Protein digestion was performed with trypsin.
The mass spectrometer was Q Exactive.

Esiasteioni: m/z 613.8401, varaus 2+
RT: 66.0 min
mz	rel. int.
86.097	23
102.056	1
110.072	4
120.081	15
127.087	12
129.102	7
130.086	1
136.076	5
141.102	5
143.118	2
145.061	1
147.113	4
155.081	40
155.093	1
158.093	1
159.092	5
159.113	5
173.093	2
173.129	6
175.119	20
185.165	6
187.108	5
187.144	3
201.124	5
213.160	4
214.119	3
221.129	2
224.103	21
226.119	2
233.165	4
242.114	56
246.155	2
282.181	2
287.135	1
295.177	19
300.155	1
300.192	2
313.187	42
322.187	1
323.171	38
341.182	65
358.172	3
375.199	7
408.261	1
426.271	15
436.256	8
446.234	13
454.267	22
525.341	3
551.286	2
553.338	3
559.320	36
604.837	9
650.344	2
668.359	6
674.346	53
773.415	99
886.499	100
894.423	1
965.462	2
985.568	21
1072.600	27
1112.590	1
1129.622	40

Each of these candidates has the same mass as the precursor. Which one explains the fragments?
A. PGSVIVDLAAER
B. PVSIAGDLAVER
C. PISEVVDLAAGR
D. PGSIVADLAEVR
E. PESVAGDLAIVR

Answer: A, PGSVIVDLAAER. In terms of matched b and y ions, the counts are 16 for A, 2 for B, 2 for C, 8 for D and 2 for E.

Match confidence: 99%
Identified fragments:
imm(L/I) 86.097
imm(E) 102.056
a2 127.087
int GS 145.061
b2 155.081
y1-NH3 158.093
int SV-CO 159.113
y1 175.119
int VI-CO 185.165
int SV 187.108
int VI 213.160
a3 214.119
b3-H2O 224.103
b3 242.114
int SVI-H2O 282.181
y2-NH3 287.135
int DLA 300.155
int SVI 300.192
a4 313.187
b4-H2O 323.171
b4 341.182
y3-NH3 358.172
y3 375.199
a5 426.271
b5-H2O 436.256
y4 446.234
b5 454.267
a6 525.341
b6 553.338
y5 559.320
precursor-H2O 2+ 604.837
b7 668.359
y6 674.346
y7 773.415
y8 886.499
y9 985.568
y10 1072.600
y11-NH3 1112.590
y11 1129.622